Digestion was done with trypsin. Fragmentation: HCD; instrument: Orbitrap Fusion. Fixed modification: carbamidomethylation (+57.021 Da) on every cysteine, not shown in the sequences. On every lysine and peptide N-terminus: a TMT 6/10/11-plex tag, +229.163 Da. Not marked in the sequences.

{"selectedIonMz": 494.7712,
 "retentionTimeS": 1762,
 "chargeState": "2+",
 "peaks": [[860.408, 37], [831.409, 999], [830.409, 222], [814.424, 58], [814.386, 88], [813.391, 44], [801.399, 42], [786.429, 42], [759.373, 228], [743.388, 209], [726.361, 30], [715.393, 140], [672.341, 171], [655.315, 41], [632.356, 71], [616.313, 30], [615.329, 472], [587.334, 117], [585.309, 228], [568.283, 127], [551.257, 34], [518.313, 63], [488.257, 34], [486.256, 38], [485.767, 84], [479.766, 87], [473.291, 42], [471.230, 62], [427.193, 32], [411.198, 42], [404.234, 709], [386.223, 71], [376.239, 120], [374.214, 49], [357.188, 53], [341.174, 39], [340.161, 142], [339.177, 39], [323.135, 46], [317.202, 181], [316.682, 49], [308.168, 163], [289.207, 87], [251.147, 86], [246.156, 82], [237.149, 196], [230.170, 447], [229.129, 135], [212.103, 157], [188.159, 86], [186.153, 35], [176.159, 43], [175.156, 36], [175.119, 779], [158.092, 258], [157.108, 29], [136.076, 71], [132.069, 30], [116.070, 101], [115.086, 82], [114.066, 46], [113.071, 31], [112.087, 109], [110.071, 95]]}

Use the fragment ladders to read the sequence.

With a charge of 2+, the precursor at m/z 494.7712 amounts to 987.528 Da as a neutral molecule.

From the C-terminus, the y series, with water plus one proton (19.018) as its origin:
y1 175.119: +156.101 = R
y2 246.156: +71.037 = A
y3 374.214: +128.058 = Q
y4 488.257: +114.043 = N
y5 585.309: +97.052 = P
y6 672.341: +87.032 = S
End of the y ladder to MH+: 316.19 = S with the terminal +229.16

b series, N-terminal residue first, counted from a proton (1.007):
b1 317.202: +316.195 = S with the terminal +229.16
b2 404.234: +87.032 = S
b4 615.329: +211.095 = maybe N + P; order not shown
b5 743.388: +128.059 = Q
b6 814.424: +71.036 = A
From the final b ion to the whole peptide (MH+ minus water): 156.10 = R

Match: SSPNQAR, calculated mass 987.530 Da.

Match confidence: 0.99
Identified fragments: y1 at 175.119, b2 at 404.234, b4 at 615.329, tag ion at 230.170, y1-NH3 at 158.092, y5 at 585.309, b5 at 743.388, b1 at 317.202, y6 at 672.341, PN internal at 212.103, PNQ internal at 340.161, a5 at 715.393, y2-NH3 at 229.129, y5-NH3 at 568.283, a2 at 376.239, a4 at 587.334, Imm-R-NH3 at 112.087, a1 at 289.207, prec-H2O 2+ at 485.767, y2 at 246.156, b2-H2O at 386.223, y4-NH3 at 471.230, b6 at 814.424, y3-NH3 at 357.188, y3 at 374.214, a3 at 473.291, a6 at 786.429, PNQA internal at 411.198, y6-NH3 at 655.315, prec-NH3 2+ at 486.256, y4 at 488.257, SPNQ internal at 427.193, b5-NH3 at 726.361, y1-H2O at 157.108